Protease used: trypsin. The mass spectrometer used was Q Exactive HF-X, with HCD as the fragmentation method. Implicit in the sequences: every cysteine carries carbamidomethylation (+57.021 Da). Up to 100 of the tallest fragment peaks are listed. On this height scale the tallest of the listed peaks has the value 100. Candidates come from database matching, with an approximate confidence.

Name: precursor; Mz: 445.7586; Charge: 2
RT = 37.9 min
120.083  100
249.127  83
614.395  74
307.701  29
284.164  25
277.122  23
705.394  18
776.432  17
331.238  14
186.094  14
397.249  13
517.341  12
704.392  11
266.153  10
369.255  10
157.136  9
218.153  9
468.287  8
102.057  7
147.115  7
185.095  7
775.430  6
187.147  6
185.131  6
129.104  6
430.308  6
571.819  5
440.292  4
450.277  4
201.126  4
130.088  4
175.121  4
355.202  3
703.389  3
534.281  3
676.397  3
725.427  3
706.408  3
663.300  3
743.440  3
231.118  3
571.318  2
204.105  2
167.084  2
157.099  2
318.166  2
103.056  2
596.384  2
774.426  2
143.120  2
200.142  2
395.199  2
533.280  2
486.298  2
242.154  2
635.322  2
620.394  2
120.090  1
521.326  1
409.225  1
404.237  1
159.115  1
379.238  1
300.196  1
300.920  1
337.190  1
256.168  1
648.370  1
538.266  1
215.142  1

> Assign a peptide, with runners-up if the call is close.
FEPSVIAK
Chance of being right: 99%

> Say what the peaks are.
- y1, 147.115
- y2, 218.153
- y3, 331.238
- y4, 430.308
- y5, 517.341
- y6, 614.395
- y6^2, 307.701
- y7, 743.440
- b2, 277.122
- y1-H2O, 129.104
- y1-NH3, 130.088
- y2-H2O, 200.142
- y2-NH3, 201.126
- y6-H2O, 596.384
- y7-H2O, 725.427
- a2, 249.127
- int(PS-CO), 157.099
- int(IA-CO), 157.136
- int(PS-H2O), 167.084
- int(PS), 185.095
- int(IA), 185.131
- int(PSV-H2O), 266.153
- int(PSV), 284.164
- int(SVI), 300.196
- int(PSVI), 397.249
- int(PSVIA), 468.287
- imm E, 102.057
- imm F, 120.083

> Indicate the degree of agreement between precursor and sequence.
The theoretical m/z is 445.7527, which gives an error of +13.2 ppm.

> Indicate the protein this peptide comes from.
Arginine--tRNA ligase (argS, A0AAW8RDA5, Carnobacterium divergens), residues 502 to 509.

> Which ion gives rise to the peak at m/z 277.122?
m/z 277.122 is due to b2, that is, the first 2 residues (FE), charge 1+.